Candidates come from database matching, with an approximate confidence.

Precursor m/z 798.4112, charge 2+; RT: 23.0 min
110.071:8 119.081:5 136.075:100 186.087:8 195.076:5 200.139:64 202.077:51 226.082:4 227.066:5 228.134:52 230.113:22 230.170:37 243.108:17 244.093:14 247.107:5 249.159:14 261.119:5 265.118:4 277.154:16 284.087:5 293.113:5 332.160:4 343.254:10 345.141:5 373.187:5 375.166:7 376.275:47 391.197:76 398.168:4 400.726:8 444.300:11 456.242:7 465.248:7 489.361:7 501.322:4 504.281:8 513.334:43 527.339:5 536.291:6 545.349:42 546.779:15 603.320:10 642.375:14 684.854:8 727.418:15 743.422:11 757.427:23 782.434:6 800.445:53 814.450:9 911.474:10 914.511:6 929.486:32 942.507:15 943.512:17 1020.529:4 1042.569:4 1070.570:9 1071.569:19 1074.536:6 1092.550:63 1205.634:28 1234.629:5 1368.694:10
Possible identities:
1) NLYLYEGTEHK(+229.16)	probable
PTMs: a TMT 6/10/11-plex tag on K11
Calculated mass: 1594.8194 Da
Bonds covered: 9 of 10
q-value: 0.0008
Ion assignments:
  136.075 imm(Y)
  391.197 b3+
  200.139 a2+
  1092.550 y7+
  800.445 y5+
  228.134 b2+
  376.275 y1+
  513.334 y2+
  230.170 tag ion
  929.486 y6+
  1205.634 y8+
  277.154 internal-LY
  546.779 y7++
  642.375 y3+
  249.159 internal-LY-CO
  743.422 y4+
  1368.694 y9+
  911.474 y6-H2O+
  603.320 y8++
  400.726 y5++
  504.281 b4+
  684.854 y9++
  110.071 imm(H)
  456.242 y6-H2O++
  465.248 y6++
  1074.536 y7-H2O+
  782.434 y5-H2O+
  373.187 b3-H2O+
  293.113 internal-YE
  265.118 internal-YE-CO

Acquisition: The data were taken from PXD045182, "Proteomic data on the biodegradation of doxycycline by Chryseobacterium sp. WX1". This sample is of Chryseobacterium sp. P567 origin. Sample details: strain: WX1; material: cells; time: 24 h; medium: doxycycline degradation medium. Enzyme used for proteolysis: trypsin. Precursors were fragmented using HCD; instrument: Orbitrap Exploris 480.